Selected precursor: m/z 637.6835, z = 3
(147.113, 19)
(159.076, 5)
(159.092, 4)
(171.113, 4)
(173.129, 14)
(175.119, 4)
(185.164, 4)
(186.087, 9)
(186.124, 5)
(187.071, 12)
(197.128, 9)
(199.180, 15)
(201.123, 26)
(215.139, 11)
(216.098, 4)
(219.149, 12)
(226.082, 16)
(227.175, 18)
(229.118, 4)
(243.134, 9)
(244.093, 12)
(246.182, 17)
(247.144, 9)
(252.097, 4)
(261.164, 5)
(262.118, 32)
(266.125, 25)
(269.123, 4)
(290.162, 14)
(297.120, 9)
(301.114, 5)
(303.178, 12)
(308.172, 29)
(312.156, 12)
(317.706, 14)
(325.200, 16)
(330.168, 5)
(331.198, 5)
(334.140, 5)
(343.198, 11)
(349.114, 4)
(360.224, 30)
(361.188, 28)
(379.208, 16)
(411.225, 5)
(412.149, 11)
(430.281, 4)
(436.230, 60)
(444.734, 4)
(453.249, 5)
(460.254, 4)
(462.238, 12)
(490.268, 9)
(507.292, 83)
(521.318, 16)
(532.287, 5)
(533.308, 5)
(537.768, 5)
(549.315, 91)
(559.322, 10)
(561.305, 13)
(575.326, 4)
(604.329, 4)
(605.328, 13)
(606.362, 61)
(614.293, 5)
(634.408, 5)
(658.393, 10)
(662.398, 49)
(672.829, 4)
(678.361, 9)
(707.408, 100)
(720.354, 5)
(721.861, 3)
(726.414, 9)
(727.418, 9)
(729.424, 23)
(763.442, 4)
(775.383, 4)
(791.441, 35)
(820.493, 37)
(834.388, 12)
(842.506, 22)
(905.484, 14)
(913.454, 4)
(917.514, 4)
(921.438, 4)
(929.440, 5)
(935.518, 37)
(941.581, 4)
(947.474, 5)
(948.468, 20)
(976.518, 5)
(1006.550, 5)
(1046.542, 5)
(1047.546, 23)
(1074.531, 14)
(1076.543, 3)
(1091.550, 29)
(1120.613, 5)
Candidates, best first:
  GLHQIIENADLTVFNVK (prob. 99%)
PTMs: none; Cleavages seen: 15 of 16; Measured neutral mass: 1910.029 Da; Order not shown by the fragments: G1-L2
Fragment assignments: 147.113 = y1; 246.182 = y2; 360.224 = y3; 507.292 = y4; 606.362 = y5; 707.408 = y6; 820.493 = y7; 935.518 = y8; 1006.550 = y9; 171.113 = b2; 308.172 = b3; 436.230 = b4; 549.315 = b5; 662.398 = b6; 791.441 = b7; 905.484 = b8; 453.249 = b8(2+); 976.518 = b9; 1091.550 = b10; 343.198 = y3-17; 490.268 = y4-17; 917.514 = y8-18; 290.162 = b3-18; 532.287 = b5-17; 444.734 = b8-17(2+); 1074.531 = b10-17; 537.768 = b10-17(2+); 521.318 = a5; 634.408 = a6; 763.442 = a7; 159.076 = internal AD-28; 173.129 = internal TV-28; 186.087 = internal NA; 187.071 = internal AD; 197.128 = internal LT-18; 199.180 = internal II-28; 201.123 = internal TV; 215.139 = internal LT; 216.098 = internal EN-28; 219.149 = internal VF-28; 226.082 = internal EN-18; 227.175 = internal II; 229.118 = internal DL; 243.134 = internal IE; 244.093 = internal EN; 247.144 = internal VF; 262.118 = internal FN; 266.125 = internal HQ; 301.114 = internal NAD; 312.156 = internal DLT-18; 330.168 = internal DLT; 361.188 = internal VFN; 379.208 = internal LHQ; 460.254 = internal VFNV; 462.238 = internal TVFN

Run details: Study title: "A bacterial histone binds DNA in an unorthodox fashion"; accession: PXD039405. Sample details: organism: Bdellovibrio bacteriovorus; material: cells; extract: whole cell extract; method: Q Exactive, HCD, 120 min gradient. Enzyme used for proteolysis: trypsin. Note that fragmentation was by HCD.